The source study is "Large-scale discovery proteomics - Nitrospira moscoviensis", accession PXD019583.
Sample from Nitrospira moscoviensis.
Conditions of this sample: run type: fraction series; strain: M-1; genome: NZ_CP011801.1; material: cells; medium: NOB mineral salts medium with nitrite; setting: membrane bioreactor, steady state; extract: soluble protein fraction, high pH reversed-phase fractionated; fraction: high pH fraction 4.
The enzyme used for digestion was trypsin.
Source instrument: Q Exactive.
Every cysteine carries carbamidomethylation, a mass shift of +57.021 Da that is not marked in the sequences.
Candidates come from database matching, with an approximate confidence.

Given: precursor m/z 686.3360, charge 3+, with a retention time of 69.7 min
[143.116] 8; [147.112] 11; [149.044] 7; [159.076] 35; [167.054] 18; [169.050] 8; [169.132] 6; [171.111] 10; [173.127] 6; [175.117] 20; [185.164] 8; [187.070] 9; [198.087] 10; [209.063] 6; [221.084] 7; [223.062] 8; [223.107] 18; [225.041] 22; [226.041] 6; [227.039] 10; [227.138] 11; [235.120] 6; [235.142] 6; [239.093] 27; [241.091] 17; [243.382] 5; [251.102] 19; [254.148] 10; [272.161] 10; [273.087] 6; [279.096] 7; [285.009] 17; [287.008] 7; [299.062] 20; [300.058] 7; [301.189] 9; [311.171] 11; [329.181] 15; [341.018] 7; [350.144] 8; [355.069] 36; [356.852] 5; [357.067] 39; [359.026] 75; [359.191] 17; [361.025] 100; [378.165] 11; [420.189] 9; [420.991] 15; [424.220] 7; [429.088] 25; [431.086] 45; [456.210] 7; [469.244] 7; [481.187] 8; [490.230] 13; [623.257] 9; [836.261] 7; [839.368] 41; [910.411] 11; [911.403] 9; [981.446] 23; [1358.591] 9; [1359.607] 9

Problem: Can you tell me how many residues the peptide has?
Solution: 20 residues.

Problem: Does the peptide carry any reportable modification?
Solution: None.

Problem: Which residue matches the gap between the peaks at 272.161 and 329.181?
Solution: Measured gap 57.020 versus residue mass 57.021: a match to glycine (G).

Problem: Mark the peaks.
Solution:
y1: 147.112
y3: 359.191
y4: 490.230
y7: 839.368
y7++: 420.189
y8: 910.411
y9: 981.446
y12: 1358.591
b2: 159.076
b3: 272.161
b4: 329.181
b3-H2O: 254.148
b4-H2O: 311.171
b6-H2O: 469.244
int PHD: 350.144
int VDY: 378.165
int PHDM: 481.187

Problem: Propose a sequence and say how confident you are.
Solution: SALGTGLVDYVAAPHDMPDK
Estimated confidence: 0.99

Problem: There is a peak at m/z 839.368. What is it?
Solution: The peak at m/z 839.368 comes from y7, that is, the last 7 residues (PHDMPDK), charge 1+.

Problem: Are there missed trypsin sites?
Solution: There are none.

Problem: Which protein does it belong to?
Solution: protein-glutamate O-methyltransferase (NITMOv2_3903, A0A0K2GH53), residues 197 to 216.

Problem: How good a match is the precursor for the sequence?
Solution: m/z (calc) = 686.3385; error = -3.6 ppm.